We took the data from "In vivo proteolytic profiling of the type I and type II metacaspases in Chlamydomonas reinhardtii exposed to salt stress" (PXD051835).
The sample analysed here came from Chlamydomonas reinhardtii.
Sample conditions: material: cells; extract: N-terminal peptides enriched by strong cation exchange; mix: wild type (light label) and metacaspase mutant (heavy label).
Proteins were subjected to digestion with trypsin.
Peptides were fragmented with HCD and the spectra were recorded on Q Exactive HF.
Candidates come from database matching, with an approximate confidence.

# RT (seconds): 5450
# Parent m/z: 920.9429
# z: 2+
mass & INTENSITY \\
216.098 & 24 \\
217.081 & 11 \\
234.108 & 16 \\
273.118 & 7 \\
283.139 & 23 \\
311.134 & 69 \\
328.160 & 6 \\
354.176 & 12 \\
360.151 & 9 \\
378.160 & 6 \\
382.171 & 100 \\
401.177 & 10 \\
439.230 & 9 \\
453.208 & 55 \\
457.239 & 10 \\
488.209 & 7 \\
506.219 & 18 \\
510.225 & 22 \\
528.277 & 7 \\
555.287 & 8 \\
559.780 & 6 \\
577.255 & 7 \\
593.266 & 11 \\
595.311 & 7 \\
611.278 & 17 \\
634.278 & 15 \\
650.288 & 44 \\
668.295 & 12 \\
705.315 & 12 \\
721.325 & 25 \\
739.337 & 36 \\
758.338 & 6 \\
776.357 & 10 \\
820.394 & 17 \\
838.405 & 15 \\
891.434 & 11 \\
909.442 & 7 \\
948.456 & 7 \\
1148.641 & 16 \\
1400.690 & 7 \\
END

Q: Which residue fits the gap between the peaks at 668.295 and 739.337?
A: The gap is 71.042, which matches alanine (A), residue mass 71.037.

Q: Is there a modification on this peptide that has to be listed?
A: Yes, modified as follows: cyclisation to pyroglutamate on the N-terminus.

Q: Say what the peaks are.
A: {"216.098": "y2-H2O", "217.081": "y2-NH3", "234.108": "y2", "273.118": "internal-GSQ", "283.139": "a4", "311.134": "b4", "354.176": "a5", "360.151": "y4-H2O", "378.160": "y4", "382.171": "b5", "453.208": "b6", "488.209": "y6-H2O", "506.219": "y6", "510.225": "b7", "577.255": "y7", "593.266": "b8-H2O", "611.278": "b8", "634.278": "y8", "650.288": "b9-H2O", "668.295": "b9", "705.315": "y9", "721.325": "b10-H2O", "739.337": "b10", "758.338": "y10-H2O", "776.357": "y10", "820.394": "b11-H2O", "838.405": "b11", "891.434": "b12-H2O", "909.442": "b12", "948.456": "b13-H2O"}

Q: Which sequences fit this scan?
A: [-17.0265]-QAGAAAGTGAVAGVAAGAGAGSQS, 0.99

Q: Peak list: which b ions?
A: b4, b5, b6, b7, b8, b9, b10, b11 and b12.

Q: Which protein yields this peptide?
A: Uncharacterized protein (CHLRE_01g032750v5, A8HQP3), residues 161 to 184.

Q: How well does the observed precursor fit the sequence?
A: m/z (calc) = 920.9428; error = +0.1 ppm.

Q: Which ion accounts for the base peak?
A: The ion at m/z 382.171 is b5, corresponding to the first 5 residues (QAGAA), charge 1+.